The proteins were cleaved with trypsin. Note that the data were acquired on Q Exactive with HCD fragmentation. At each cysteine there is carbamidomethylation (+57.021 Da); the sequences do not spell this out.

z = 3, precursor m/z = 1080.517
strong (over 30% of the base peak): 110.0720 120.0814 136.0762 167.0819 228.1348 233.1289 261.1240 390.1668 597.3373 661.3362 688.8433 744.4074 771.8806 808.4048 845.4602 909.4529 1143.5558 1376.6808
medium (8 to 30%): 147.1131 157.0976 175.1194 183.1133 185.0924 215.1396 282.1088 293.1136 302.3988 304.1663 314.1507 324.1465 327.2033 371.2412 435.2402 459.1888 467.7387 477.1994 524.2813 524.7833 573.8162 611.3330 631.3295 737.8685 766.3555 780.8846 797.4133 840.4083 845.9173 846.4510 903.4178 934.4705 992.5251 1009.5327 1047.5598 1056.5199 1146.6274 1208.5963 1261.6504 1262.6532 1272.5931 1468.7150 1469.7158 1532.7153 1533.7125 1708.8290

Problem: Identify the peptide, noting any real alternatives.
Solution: LNVFHWHLVDDPSFPYESFTFPELM(ox)R
Certainty: confident

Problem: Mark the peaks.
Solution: 175.1194 (y1) | 435.2402 (y3) | 661.3362 (y5) | 808.4048 (y6) | 909.4529 (y7) | 1056.5199 (y8) | 1143.5558 (y9) | 1272.5931 (y10) | 1532.7153 (y12) | 228.1348 (b2) | 327.2033 (b3) | 611.3330 (b5) | 797.4133 (b6) | 934.4705 (b7) | 467.7387 (b7^2) | 1047.5598 (b8) | 524.2813 (b8^2) | 1146.6274 (b9) | 573.8162 (b9^2) | 1261.6504 (b10) | 631.3295 (b10^2) | 1376.6808 (b11) | 688.8433 (b11^2) | 780.8846 (b13^2) | 371.2412 (y3-CH4SO) | 597.3373 (y5-CH4SO) | 744.4074 (y6-CH4SO) | 845.4602 (y7-CH4SO) | 992.5251 (y8-CH4SO) | 1208.5963 (y10-CH4SO) | 1468.7150 (y12-CH4SO) | 771.8806 (b13-H2O^2) | 157.0976 (internal-PS-CO) | 167.0819 (internal-PS-H2O) | 185.0924 (internal-PS) | 233.1289 (internal-PY-CO) | 261.1240 (internal-PY) | 293.1136 (internal-YE) | 324.1465 (internal-HW) | 390.1668 (internal-PYE) | 477.1994 (internal-PYES) | 110.0720 (immonium H) | 120.0814 (immonium F) | 136.0762 (immonium Y) | 524.7833 (b8^2 M+1) | 1262.6532 (b10 M+1) | 1469.7158 (y12-CH4SO M+1) | 1533.7125 (y12 M+1)